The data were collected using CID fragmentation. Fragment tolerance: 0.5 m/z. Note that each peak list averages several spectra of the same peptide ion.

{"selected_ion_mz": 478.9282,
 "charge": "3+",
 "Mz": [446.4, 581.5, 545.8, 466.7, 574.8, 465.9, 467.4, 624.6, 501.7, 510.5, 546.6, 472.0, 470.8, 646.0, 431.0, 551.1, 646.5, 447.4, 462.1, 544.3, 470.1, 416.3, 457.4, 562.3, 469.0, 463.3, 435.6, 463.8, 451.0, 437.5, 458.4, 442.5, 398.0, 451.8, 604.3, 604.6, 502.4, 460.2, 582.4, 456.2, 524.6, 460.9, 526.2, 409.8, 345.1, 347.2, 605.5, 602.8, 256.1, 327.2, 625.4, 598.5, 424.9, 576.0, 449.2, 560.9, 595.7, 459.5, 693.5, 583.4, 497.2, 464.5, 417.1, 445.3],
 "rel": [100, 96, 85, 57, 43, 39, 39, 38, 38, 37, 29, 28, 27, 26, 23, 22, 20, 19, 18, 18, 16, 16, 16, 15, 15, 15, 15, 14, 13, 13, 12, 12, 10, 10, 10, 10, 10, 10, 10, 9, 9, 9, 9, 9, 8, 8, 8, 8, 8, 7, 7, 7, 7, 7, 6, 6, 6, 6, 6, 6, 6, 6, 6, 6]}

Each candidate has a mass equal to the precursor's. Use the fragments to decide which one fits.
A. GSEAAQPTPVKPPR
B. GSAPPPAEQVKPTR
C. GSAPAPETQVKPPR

GSEAAQPTPVKPPR, choice A. b and y ions that find a matching peak: 13 for A, 5 for B and 5 for C.

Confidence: 0.99
Peak labels: 497.2 -> y4, 693.5 -> y6, 398.0 -> y7^2+, 446.4 -> y8^2+, 510.5 -> y9^2+, 545.8 -> y10^2+, 581.5 -> y11^2+, 646.0 -> y12^2+, 345.1 -> b4, 416.3 -> b5, 544.3 -> b6, 256.1 -> b3-H2O, 327.2 -> b4-H2O, 526.2 -> b6-H2O, 417.1 -> b5 iso1